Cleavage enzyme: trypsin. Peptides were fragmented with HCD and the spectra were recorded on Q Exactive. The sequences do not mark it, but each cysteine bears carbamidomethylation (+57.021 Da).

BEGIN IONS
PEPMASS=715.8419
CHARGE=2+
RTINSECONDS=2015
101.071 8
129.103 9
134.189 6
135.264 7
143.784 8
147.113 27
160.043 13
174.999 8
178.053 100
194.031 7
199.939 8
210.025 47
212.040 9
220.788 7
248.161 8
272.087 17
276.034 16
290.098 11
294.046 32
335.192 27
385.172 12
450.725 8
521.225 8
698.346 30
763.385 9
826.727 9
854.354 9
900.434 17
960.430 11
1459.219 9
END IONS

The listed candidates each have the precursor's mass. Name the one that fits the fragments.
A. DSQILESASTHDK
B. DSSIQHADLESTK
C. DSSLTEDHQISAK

B, peptide DSSIQHADLESTK.

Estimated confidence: very high
Ion assignments:
* 101.071 = Imm-Q
* 129.103 = y1-H2O
* 147.113 = y1
* 248.161 = y2
* 272.087 = b3-H2O
* 290.098 = b3
* 335.192 = y3
* 385.172 = b4-H2O
* 450.725 = y8++
* 763.385 = y7
* 854.354 = b8
* 900.434 = y8